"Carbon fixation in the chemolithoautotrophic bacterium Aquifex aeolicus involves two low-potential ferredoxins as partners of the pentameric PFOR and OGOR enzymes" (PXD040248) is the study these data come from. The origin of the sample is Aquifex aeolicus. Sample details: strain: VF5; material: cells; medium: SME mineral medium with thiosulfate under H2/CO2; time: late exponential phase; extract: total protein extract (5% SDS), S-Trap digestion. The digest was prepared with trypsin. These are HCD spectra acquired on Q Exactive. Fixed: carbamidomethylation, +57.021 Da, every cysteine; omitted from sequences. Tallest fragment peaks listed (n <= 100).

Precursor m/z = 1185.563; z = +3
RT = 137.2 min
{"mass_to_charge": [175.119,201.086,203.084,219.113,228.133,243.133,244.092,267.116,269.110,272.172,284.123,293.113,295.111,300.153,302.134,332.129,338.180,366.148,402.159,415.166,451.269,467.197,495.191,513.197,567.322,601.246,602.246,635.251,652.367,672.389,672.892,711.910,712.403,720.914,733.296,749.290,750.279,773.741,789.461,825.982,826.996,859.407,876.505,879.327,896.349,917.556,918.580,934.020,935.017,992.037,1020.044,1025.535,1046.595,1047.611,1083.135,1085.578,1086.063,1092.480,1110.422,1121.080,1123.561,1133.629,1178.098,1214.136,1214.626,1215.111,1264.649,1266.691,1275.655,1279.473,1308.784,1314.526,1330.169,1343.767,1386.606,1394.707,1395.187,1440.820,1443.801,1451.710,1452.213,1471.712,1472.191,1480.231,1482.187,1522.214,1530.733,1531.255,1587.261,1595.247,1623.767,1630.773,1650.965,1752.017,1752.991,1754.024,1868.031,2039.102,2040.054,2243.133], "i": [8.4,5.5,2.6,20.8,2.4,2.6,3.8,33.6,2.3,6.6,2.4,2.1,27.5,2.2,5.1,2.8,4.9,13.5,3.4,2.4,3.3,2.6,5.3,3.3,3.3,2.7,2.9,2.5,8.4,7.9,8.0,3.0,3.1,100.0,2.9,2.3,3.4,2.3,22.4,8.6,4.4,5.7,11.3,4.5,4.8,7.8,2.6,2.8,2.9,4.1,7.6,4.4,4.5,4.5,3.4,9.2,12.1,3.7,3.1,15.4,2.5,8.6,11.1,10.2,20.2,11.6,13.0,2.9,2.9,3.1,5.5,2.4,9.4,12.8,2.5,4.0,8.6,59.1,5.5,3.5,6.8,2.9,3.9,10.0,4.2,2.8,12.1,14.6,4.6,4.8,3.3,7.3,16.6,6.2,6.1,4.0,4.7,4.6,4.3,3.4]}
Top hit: YMAETGNEMTWAMGDDTPLPPLSEKPQLLYR [0.99]
Modifications: none
Formula: C157H240N38O50S3
Bonds covered: 24 of 30
Source protein: Glutamate synthase [NADPH] large chain (gltB, O67512)
Organism: Aquifex aeolicus
Measured neutral mass: 3553.667 Da
Matched peaks: 175.119 (y1+), 338.180 (y2+), 451.269 (y3+), 789.461 (y6+), 917.556 (y7+), 1046.595 (y8+), 1133.629 (y9+), 567.322 (y9++), 1343.767 (y11+), 672.389 (y11++), 1440.820 (y12+), 720.914 (y12++), 1650.965 (y14+), 825.982 (y14++), 1752.017 (y15+), 876.505 (y15++), 934.020 (y16++), 2039.102 (y18+), 1020.044 (y18++), 1085.578 (y19++), 1121.080 (y20++), 1214.136 (y21++), 1264.649 (y22++), 1330.169 (y23++), 1394.707 (y24++), 1451.710 (y25++), 1480.231 (y26++), 1530.733 (y27++), 1595.247 (y28++), 1630.773 (y29++), 295.111 (b2+), 366.148 (b3+), 495.191 (b4+), 896.349 (b8+), 1314.526 (b11+), 711.910 (y12-H2O++), 712.403 (y12-NH3++), 1471.712 (y26-NH3++), 1522.214 (y27-NH3++), 635.251 (b6-H2O+), 749.290 (b7-H2O+), 750.279 (b7-NH3+), 879.327 (b8-NH3+), 1110.422 (b10-H2O+), 267.116 (a2+), 467.197 (a4+), 201.086 (int AE), 203.084 (int MA), 244.092 (int NE), 284.123 (int AET-H2O), 302.134 (int AET), 332.129 (int MAE), 402.159 (int ETGN), 652.367 (int PPLSEK), 672.892 (y11++ M+1), 1452.213 (y25++ M+1)